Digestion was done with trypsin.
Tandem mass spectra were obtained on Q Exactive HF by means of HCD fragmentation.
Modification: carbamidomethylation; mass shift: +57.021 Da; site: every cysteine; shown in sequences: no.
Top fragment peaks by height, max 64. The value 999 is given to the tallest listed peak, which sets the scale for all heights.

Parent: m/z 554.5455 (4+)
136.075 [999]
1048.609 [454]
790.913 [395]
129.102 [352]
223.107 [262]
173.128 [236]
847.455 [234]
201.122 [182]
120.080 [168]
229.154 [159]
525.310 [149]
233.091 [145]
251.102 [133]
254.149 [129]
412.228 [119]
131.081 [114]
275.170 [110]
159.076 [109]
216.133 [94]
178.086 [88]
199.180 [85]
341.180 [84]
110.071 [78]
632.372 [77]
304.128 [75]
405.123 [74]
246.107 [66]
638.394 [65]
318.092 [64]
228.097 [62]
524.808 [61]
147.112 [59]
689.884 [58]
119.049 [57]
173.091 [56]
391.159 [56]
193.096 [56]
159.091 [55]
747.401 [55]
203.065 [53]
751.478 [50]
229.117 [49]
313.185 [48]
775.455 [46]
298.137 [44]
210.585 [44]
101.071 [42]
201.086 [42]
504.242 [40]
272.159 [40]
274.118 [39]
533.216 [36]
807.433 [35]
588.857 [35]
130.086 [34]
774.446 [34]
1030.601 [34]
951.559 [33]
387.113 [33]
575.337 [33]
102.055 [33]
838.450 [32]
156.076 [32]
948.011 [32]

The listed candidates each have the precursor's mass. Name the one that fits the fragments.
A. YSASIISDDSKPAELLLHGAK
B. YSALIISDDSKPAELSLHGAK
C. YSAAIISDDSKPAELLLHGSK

Answer: A
Matched ions (b and y): 16 for A, 5 for B and 2 for C.

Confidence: 0.99
Fragment ions: 102.055 -> E immonium, 110.071 -> H immonium, 129.102 -> y1-H2O, 130.086 -> y1-NH3, 131.081 -> int(SA-CO), 136.075 -> Y immonium, 147.112 -> y1, 159.076 -> int(SA), 173.091 -> int(AE-CO), 201.086 -> int(AE), 201.122 -> y2-NH3, 203.065 -> int(SD), 216.133 -> int(SK), 223.107 -> a2, 228.097 -> int(SAS-H2O), 233.091 -> b2-H2O, 246.107 -> int(SAS), 251.102 -> b2, 254.149 -> int(ASI-H2O), 272.159 -> int(ASI), 275.170 -> y3, 298.137 -> int(PAE), 304.128 -> b3-H2O, 313.185 -> int(SKP), 318.092 -> int(SDD), 391.159 -> b4-H2O, 405.123 -> int(SDDS), 412.228 -> y4, 504.242 -> b5-H2O, 524.808 -> y10++, 525.310 -> y5, 588.857 -> y11++, 632.372 -> y12++, 638.394 -> y6, 689.884 -> y13++, 747.401 -> y14++, 751.478 -> y7, 790.913 -> y15++, 838.450 -> y16-H2O++, 847.455 -> y16++, 951.559 -> y9, 1030.601 -> y10-H2O, 1048.609 -> y10